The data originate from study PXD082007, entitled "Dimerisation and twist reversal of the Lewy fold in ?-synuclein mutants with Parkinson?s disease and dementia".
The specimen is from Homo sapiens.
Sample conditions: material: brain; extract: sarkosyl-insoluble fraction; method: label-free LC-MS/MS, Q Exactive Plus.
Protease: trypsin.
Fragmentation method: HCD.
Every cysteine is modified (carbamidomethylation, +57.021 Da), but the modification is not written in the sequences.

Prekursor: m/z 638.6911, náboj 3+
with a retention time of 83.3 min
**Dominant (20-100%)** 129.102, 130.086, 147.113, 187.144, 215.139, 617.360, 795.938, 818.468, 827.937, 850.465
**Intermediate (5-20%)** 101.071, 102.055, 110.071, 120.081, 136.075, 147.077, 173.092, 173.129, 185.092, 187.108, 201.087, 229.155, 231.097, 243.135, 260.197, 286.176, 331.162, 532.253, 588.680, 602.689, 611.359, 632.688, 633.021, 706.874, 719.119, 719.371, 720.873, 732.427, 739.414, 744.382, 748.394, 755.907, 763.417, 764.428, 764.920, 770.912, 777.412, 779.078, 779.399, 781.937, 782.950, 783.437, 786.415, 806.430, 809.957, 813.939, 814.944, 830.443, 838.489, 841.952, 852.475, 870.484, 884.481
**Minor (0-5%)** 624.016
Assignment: TLATPAVRRLAM(+15.99)ENNIK - probable, 90%
Mods: oxidation on M12
Calculated monoisotopic mass: 1913.0517 Da
Cleavages seen: 6 of 16
Protein match: Lipoamide acyltransferase component of branched-chain alpha-keto acid dehydrogenase complex, mitochondrial (DBT, P11182)
Protein's organism: Homo sapiens
Order not shown by the fragments: T1-L2, P5-N14
Explained peaks: 147.11 y1 +K, 260.20 y2 +I, 764.43 y13++, 814.94 y14++ +T, 850.47 y15++ +A, 215.14 b2 +TL, 286.18 b3 +A, 770.91 b14++, 827.94 b15++ +N, 884.48 b16++ +I, 129.10 y1-H2O, 130.09 y1-NH3, 732.43 y13-CH4SO++, 755.91 y13-NH3++, 782.95 y14-CH4SO++, 806.43 y14-NH3++, 818.47 y15-CH4SO++, 841.95 y15-NH3++, 187.14 a2, 617.36 p-CH4SO+++, 632.69 p-H2O+++, 173.09 int(AT), 102.06 immonium E, 633.02 p-H2O+++ iso1